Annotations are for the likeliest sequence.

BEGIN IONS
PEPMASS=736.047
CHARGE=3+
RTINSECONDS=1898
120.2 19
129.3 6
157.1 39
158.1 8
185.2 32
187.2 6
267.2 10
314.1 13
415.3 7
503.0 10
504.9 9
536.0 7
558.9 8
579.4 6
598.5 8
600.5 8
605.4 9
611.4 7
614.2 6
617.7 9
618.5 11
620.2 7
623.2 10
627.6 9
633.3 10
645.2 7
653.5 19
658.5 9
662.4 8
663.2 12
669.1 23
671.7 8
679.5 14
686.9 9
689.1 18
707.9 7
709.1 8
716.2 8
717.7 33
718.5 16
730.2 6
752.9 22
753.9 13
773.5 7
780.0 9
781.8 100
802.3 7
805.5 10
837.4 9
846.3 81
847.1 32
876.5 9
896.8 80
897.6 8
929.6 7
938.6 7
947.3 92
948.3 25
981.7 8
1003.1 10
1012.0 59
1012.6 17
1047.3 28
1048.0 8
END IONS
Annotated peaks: 781.8 y16²⁺; 947.3 y19²⁺; 846.3 y17²⁺; 896.8 y18²⁺; 1012.0 y20²⁺; 157.1 a2 or y1-H2O; 717.7 y14²⁺; 185.2 b2; 1047.3 y21²⁺; 752.9 y15²⁺; 653.5 y12²⁺; 689.1 y13²⁺; 314.1 b3; 617.7 y11²⁺; 645.2 b6; 415.3 b4; 773.5 b8; 730.2 precursor-H2O³⁺
Candidate sequences:
* LAETTEGAGAAPRPYHPLAGAR (prob. 90%)
PTMs: none; Share of listed intensity explained: 58%; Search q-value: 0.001; Observed mass: 2205.119 Da

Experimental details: Species of origin: Methylorubrum extorquens PA1. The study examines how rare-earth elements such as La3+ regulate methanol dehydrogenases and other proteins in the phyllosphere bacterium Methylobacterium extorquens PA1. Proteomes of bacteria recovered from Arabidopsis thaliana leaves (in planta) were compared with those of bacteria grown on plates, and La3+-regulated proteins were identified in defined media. Experimental condition: strain: PA1; material: bacterial cells. Peptides were produced with trypsin as the protease. Spectra were acquired by HCD fragmentation; the instrument was Orbitrap Fusion. Fragments were measured at unit resolution, so match them within 0.5 m/z.